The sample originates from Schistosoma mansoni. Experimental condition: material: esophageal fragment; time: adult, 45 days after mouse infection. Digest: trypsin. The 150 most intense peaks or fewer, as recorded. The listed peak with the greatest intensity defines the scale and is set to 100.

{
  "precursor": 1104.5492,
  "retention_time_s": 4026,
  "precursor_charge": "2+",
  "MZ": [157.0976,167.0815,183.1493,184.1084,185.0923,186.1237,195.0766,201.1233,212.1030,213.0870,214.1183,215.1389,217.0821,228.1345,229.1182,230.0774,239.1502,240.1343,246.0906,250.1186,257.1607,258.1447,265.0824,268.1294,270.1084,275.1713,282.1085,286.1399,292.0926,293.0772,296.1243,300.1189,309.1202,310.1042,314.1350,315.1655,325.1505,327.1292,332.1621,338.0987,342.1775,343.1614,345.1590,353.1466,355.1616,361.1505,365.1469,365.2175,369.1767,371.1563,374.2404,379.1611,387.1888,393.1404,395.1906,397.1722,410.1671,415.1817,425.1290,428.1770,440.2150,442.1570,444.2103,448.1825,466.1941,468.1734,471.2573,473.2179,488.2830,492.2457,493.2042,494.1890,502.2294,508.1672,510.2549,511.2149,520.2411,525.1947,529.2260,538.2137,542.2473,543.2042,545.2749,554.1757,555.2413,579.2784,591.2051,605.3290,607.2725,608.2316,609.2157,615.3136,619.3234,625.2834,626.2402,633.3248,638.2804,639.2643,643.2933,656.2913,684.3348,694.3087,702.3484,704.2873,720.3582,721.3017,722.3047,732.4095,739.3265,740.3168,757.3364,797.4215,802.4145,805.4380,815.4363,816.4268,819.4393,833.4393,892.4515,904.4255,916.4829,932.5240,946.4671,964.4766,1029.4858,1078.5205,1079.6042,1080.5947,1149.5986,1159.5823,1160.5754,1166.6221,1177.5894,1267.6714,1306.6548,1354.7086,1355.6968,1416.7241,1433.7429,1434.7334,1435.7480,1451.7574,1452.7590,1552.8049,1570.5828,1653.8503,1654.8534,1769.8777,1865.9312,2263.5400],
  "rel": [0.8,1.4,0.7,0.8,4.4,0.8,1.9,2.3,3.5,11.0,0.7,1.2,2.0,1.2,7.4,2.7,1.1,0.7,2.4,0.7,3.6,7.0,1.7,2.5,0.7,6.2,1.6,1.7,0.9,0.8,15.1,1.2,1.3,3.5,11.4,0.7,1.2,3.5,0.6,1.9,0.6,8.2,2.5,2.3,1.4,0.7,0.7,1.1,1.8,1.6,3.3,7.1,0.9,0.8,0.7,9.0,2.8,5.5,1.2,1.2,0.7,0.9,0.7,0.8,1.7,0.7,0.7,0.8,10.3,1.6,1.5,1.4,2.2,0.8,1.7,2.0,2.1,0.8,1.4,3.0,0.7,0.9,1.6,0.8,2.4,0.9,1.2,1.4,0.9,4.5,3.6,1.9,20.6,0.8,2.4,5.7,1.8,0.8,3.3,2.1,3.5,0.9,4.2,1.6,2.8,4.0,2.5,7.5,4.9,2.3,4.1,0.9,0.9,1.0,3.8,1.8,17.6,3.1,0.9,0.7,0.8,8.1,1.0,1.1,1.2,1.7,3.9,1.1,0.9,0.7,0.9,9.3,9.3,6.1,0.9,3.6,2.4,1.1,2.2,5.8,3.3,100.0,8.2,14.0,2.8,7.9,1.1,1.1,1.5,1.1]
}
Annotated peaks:
  157.0976 int. PS-28
  167.0815 int. PS-18
  184.1084 int. NP-28
  185.0923 int. PS
  186.1237 int. NV-28
  201.1233 a2
  212.1030 int. NP
  213.0870 int. PD
  214.1183 int. NV
  217.0821 int. DT
  228.1345 int. VQ
  229.1182 b2
  230.0774 int. DN
  246.0906 int. MN
  257.1607 y2-18
  258.1447 y2-17
  268.1294 int. TPS-18
  275.1713 y2
  286.1399 int. TPS
  296.1243 int. PDT-18
  314.1350 int. PDT
  315.1655 a3
  325.1505 b3-18
  327.1292 int. DNP
  332.1621 int. SIM
  342.1775 int. NVQ
  343.1614 b3
  345.1590 int. MNV
  374.2404 y3
  387.1888 int. TTPS
  415.1817 int. PDTT
  428.1770 int. NPDT
  440.2150 b4
  442.1570 int. DNPD
  471.2573 y4-17
  473.2179 int. MNVQ
  488.2830 y4
  520.2411 int. PSTSF
  538.2137 b5-17
  555.2413 b5
  619.3234 y5
  633.3248 int. PSTSFL
  638.2804 b6-18
  639.2643 b6-17
  656.2913 b6
  732.4095 y6
  739.3265 b7-18
  740.3168 b7-17
  757.3364 b7
  802.4145 y7-17
  819.4393 y7
  932.5240 y8
  1149.5986 y10-17
  1166.6221 y10
  1267.6714 y11
  1354.7086 y12
  1433.7429 y13-18
  1434.7334 y13-17
  1435.7480 y13-17 M+1
  1451.7574 y13
  1452.7590 y13 M+1
  1552.8049 y14
  1653.8503 y15
  1654.8534 y15 M+1
  1865.9312 y17
Proposed peptide: IDNPDTTPSTSFLSIMNVQK
Posterior probability: 99%
Chemical formula: C95H154N24O34S
Share of listed intensity explained: 71%
Cleavages seen: 16 of 19
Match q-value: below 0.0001
Neutral mass: 2207.084 Da